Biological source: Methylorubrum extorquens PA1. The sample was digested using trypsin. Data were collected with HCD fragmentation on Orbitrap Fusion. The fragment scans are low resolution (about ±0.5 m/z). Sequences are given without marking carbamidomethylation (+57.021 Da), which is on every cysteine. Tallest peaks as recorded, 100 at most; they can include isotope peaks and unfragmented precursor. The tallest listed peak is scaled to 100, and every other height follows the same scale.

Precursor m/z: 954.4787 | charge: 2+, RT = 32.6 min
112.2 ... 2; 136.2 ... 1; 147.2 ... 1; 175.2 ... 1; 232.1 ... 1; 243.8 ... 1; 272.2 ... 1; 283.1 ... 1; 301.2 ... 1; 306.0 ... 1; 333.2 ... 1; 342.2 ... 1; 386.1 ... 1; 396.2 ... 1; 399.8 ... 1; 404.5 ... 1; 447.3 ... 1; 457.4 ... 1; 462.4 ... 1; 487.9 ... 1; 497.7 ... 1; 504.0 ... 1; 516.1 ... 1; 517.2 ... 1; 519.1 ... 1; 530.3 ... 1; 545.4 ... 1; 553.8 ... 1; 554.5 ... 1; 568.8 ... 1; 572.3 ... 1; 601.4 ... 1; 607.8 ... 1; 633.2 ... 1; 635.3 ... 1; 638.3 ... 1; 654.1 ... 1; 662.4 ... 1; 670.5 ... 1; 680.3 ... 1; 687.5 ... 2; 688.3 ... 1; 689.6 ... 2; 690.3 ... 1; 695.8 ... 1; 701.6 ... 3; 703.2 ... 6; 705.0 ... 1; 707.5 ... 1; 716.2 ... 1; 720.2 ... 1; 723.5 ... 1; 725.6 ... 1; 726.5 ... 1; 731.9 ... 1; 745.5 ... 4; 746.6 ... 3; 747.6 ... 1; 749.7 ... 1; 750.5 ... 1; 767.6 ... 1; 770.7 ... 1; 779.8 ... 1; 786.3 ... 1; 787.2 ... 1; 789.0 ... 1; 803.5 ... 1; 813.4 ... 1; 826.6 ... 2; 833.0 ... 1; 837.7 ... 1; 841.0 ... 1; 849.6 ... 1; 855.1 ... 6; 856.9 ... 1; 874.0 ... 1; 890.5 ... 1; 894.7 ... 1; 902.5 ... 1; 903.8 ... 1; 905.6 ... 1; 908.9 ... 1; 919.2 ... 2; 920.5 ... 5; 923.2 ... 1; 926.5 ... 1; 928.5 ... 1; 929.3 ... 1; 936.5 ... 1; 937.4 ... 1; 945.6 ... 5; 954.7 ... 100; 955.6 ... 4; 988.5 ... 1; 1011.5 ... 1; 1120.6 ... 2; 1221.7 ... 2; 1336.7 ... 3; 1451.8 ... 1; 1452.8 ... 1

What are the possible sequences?
AKGSLDDTSIACKVETGR
Probability: 99%
Other contenders: n/a

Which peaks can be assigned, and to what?
855.1: y16++
945.6: prec-H2O++
920.5: y8
1336.7: y12
1221.7: y11
826.6: y15++
919.2: y17++
1120.6: y10
689.6: y6
687.5: b7
1451.8: y13
849.6: y7
232.1: y2
462.4: y4
333.2: y3
572.3: b6
175.2: y1
457.4: b5
988.5: b10
1452.8: y13 M+1